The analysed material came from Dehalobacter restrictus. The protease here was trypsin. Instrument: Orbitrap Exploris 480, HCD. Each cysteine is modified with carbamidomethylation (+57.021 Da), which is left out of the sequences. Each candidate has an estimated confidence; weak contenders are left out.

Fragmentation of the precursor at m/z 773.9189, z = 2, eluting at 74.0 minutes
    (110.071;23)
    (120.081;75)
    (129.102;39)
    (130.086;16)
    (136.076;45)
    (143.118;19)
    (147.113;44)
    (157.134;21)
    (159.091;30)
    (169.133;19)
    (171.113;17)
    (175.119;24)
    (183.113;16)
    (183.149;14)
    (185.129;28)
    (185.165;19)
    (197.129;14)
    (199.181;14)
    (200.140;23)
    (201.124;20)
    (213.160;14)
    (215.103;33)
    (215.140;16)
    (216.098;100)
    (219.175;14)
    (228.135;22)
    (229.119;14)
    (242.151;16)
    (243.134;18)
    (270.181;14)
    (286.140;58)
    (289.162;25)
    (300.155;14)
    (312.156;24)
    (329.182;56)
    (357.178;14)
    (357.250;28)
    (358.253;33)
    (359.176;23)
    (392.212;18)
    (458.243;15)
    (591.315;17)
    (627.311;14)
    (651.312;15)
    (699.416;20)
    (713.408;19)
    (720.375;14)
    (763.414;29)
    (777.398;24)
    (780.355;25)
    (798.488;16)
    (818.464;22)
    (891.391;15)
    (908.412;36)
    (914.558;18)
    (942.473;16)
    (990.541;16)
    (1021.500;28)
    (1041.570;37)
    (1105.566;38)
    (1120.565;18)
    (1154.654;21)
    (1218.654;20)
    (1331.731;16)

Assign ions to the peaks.
| m/z | ion |
|---|---|
| 175.119 | y1 +R |
| 289.162 | y3 +GG |
| 763.414 | y7 |
| 990.541 | y9 +QV |
| 1105.566 | y10 +D |
| 1218.654 | y11 +L |
| 1331.731 | y12 +L |
| 216.098 | b2 +SQ |
| 329.182 | b3 +L |
| 699.416 | y7-CH4SO |
| 798.488 | y8-CH4SO |
| 1041.570 | y10-CH4SO |
| 1154.654 | y11-CH4SO |
| 312.156 | b3-NH3 |
| 228.135 | internal LGG |
| 357.178 | internal LDQ |

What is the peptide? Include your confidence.
SQLLDQVTM(ox)LLGGR
Reliability: 99%

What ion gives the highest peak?
The signal at m/z 216.098 corresponds to b2, namely the first 2 residues (SQ), charge 1+.

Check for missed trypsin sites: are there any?
No site was missed.